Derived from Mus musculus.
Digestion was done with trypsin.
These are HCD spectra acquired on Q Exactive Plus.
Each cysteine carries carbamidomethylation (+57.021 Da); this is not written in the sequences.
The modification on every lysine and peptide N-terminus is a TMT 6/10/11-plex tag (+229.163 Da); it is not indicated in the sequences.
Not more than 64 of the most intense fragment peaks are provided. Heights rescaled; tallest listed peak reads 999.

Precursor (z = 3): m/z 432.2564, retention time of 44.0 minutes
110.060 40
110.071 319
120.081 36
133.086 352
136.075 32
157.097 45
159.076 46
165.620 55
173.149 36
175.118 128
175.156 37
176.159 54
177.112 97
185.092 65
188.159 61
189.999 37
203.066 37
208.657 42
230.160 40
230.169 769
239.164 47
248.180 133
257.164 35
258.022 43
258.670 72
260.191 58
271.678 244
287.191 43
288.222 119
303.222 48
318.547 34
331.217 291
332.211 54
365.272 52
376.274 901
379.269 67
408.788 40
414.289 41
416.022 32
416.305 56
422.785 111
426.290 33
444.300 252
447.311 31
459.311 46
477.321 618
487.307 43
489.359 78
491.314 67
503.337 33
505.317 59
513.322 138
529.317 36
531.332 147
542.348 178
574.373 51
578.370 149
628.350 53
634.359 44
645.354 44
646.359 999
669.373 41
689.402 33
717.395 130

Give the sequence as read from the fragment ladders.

Neutral precursor mass: 1293.747 Da, from m/z 432.2564 at charge 3+.

y series, C-terminal end first, starting from the mass of water plus a proton (19.018):
y1 376.274: +357.256 = K(+229.16)
y2 477.321: +101.047 = T
y3 578.370: +101.049 = T
Gap between the last y ion and the whole peptide (MH+): 716.38 = a gap, not read here

b series, N-terminal end first, starting from the mass of a proton (1.007):
b1 331.217: +330.210 = T with the terminal +229.16
b2 444.300: +113.083 = L/I
b3 531.332: +87.032 = S
b4 646.359: +115.027 = D
b5 717.395: +71.036 = A
Interval from the last b ion to the full peptide (MH+ less H2O): 559.35 = a gap, not read here

The matched peptide is TLSDATTK, calculated mass 1293.755 Da. Telling L from I takes more than these masses.

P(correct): 0.99
Assigned peaks: internal-SD = 203.07 | y2-H2O^2+ = 230.16 | whole tag = 230.17 | y2^2+ = 239.16 | a1 = 303.22 | b1 = 331.22 | y1 = 376.27 | a2 = 416.31 | b2-H2O = 426.29 | b2 = 444.30 | y2-H2O = 459.31 | y2 = 477.32 | a3 = 503.34 | b3-H2O = 513.32 | b3 = 531.33 | y3 = 578.37 | b4-H2O = 628.35 | b4 = 646.36 | a5 = 689.40 | b5 = 717.40